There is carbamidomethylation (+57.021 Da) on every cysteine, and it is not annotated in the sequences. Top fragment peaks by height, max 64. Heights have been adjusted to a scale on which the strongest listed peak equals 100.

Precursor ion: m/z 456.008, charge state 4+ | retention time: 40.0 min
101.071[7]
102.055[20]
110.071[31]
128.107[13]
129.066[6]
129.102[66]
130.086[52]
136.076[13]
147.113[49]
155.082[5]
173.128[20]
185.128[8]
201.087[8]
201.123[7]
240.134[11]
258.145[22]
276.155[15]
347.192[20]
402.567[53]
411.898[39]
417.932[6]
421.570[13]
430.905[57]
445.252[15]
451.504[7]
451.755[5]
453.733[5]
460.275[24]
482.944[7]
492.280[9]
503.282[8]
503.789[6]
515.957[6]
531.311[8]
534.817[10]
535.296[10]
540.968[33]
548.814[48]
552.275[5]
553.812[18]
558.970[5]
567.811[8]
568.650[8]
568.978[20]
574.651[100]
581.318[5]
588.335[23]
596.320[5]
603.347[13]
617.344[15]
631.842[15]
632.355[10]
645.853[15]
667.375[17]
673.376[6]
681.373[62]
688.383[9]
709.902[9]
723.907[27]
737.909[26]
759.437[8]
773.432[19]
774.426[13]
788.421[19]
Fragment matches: [(147.113, "y1"), (276.155, "y2"), (347.192, "y3"), (460.275, "y4"), (531.311, "y5"), (588.335, "y6"), (540.968, "y15+++"), (574.651, "y16+++"), (201.123, "b2"), (258.145, "b3"), (548.814, "b10++"), (617.344, "b11++"), (411.898, "b11+++"), (645.853, "b12++"), (430.905, "b12+++"), (681.373, "b13++"), (737.909, "b14++"), (492.280, "b14+++"), (773.432, "b15++"), (515.957, "b15+++"), (558.970, "b16+++"), (129.102, "y1-H2O"), (130.086, "y1-NH3"), (240.134, "b3-H2O"), (173.128, "a2"), (451.504, "precursor-H2O++++"), (451.755, "precursor-NH3++++"), (101.071, "internal GA-CO"), (129.066, "internal GA"), (185.128, "internal AL"), (201.087, "internal AE"), (102.055, "immonium E"), (110.071, "immonium H")]
Top hit: VTGLNRRELGHGALAEK - 0.99
Calculated monoisotopic mass: 1820.0017 Da; Share of listed intensity explained: 69%; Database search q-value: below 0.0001; Taxon: Homo sapiens; Observed mass: 1820.003 Da; Stretches of unproven order: L4-G10

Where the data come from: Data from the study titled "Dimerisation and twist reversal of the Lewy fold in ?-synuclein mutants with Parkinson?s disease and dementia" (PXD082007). The sample was taken from Homo sapiens. Experimental condition: material: brain; extract: sarkosyl-insoluble fraction; clinical group: Parkinson's disease; method: label-free LC-MS/MS, Q Exactive Plus. Digested with trypsin. Fragmentation was done with HCD.